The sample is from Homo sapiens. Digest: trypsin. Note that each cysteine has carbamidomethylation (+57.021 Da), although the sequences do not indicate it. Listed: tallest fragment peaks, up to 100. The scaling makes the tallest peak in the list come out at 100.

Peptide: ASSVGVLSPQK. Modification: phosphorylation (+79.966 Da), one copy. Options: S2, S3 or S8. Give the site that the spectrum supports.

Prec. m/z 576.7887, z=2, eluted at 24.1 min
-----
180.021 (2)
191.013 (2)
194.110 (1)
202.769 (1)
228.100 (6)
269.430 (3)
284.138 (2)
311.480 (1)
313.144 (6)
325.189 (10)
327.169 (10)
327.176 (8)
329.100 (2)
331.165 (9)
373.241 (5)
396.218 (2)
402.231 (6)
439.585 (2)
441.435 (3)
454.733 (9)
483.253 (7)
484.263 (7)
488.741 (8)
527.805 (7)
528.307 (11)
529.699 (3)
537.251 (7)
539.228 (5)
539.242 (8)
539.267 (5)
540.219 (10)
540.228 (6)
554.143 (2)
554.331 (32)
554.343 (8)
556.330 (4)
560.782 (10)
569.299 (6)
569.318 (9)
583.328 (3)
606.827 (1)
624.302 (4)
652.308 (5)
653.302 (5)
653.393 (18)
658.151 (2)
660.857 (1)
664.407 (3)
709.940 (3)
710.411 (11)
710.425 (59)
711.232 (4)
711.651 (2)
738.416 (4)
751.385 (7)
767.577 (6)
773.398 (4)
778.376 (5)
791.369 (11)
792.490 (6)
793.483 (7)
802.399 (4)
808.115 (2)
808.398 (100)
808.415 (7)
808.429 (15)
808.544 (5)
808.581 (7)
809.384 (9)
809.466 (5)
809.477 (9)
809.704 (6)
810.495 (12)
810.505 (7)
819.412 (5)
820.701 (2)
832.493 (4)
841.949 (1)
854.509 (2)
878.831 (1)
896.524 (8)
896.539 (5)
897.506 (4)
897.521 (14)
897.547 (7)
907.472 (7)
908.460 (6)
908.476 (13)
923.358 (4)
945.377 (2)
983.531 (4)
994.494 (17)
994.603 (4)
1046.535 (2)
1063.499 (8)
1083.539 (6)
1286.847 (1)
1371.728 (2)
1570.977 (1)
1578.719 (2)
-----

The ions y6 at 751.385, y7 at 808.398 and y8 at 907.472 fit S8 and not S3. Modification at S8 explains y7 at 808.398, y8 at 907.472 and y9 at 994.494; modification at S2 does not. Assigned site S8: ASSVGVLS(ph)PQK.

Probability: 99%
Assignments: 228.100 b3-H2O, 327.169 b4-H2O, 331.165 internal SSVG, 483.253 b6-H2O, 488.741 y9-H2O^2, 527.805 p-H3PO4^2, 539.228 y4, 554.331 y5-H3PO4, 652.308 y5, 653.393 y6-H3PO4, 710.425 y7-H3PO4, 751.385 y6, 791.369 y7-NH3, 808.398 y7, 809.477 y8-H3PO4, 896.524 y9-H3PO4, 907.472 y8, 908.476 b10-H3PO4, 994.494 y9, 1063.499 y10-H2O